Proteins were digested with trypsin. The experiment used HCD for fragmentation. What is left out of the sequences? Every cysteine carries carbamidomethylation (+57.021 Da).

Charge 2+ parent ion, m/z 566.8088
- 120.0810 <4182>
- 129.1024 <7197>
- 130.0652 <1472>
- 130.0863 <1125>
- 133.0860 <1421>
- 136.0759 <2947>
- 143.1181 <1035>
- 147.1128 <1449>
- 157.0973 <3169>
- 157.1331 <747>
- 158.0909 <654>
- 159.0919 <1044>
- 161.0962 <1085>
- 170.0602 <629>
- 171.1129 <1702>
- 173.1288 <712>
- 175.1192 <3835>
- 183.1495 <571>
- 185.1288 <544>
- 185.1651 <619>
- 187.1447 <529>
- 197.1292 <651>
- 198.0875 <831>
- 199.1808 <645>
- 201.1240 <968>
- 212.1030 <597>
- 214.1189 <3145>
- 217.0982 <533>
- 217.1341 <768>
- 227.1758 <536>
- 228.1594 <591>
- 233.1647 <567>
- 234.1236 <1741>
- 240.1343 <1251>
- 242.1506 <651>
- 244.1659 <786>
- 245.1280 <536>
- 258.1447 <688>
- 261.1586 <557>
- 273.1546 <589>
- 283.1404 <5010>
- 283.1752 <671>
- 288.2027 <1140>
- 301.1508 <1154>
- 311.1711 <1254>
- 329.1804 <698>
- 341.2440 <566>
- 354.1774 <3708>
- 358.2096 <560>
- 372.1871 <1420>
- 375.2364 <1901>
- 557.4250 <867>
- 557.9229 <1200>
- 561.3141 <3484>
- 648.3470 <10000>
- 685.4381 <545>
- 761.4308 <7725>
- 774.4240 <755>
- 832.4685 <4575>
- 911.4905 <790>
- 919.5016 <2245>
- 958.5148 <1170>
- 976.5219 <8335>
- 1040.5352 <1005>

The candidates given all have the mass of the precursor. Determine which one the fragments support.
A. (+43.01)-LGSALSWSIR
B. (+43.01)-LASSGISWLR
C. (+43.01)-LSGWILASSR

Which one? A, (+43.01)-LGSALSWSIR. Number of matched b and y ions: 13 for A, 6 for B and 6 for C.

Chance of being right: 0.99
Peak labels: 129.1024 [a1] | 157.0973 [b1] | 157.1331 [int(AL-CO)] | 158.0909 [y1-NH3] | 159.0919 [imm W] | 173.1288 [int(LS-CO)] | 175.1192 [y1] | 185.1288 [int(AL)] | 201.1240 [int(LS)] | 214.1189 [b2] | 273.1546 [a3] | 283.1404 [b3-H2O] | 288.2027 [y2] | 301.1508 [b3] | 329.1804 [int(GSAL)] | 354.1774 [b4-H2O] | 358.2096 [y3-NH3] | 372.1871 [b4] | 375.2364 [y3] | 561.3141 [y4] | 648.3470 [y5] | 761.4308 [y6] | 832.4685 [y7] | 919.5016 [y8] | 976.5219 [y9]